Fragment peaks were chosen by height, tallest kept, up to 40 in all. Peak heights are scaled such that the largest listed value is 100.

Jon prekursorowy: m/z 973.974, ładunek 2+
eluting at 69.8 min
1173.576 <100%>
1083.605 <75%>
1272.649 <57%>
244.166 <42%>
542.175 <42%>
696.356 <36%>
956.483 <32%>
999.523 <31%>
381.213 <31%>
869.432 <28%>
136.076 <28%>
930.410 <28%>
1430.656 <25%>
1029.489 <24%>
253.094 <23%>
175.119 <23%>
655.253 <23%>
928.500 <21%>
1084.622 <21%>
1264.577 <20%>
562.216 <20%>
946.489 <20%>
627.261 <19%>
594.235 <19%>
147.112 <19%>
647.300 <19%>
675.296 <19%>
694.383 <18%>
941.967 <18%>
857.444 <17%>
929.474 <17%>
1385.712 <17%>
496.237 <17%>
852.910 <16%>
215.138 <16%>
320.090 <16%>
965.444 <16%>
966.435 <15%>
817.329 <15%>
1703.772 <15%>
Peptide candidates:
1. IEGDM(ox)IVC(pam)AAYAHELPK (very likely, 90%)
Explained intensity: 48%
Cleavages seen: 10 of 16
Neutral mass: 1945.933 Da
Order not fixed by the main ion series: I1-E2, G3-M5, A12-L15
Matched peaks: 147.112 (y1 +K) | 244.166 (y2 +P) | 694.383 (y6) | 857.444 (y7 +Y) | 928.500 (y8 +A) | 999.523 (y9 +A) | 1173.576 (y10 +C(pam)) | 1272.649 (y11 +V) | 1385.712 (y12 +I) | 852.910 (y15^2+ +GDM(ox)) | 562.216 (b5) | 675.296 (b6 +I) | 1703.772 (b15) | 930.410 (b8-18) | 215.138 (a2) | 941.967 (parent-64^2+) | 965.444 (parent-17^2+) | 320.090 (int. GDM(ox)) | 136.076 (Y immonium)

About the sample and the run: The sample analysed here came from Homo sapiens. Sample details: material: cells; extract: anti-Flag immunoprecipitation. Digest: trypsin. These are HCD spectra acquired on Q Exactive HF.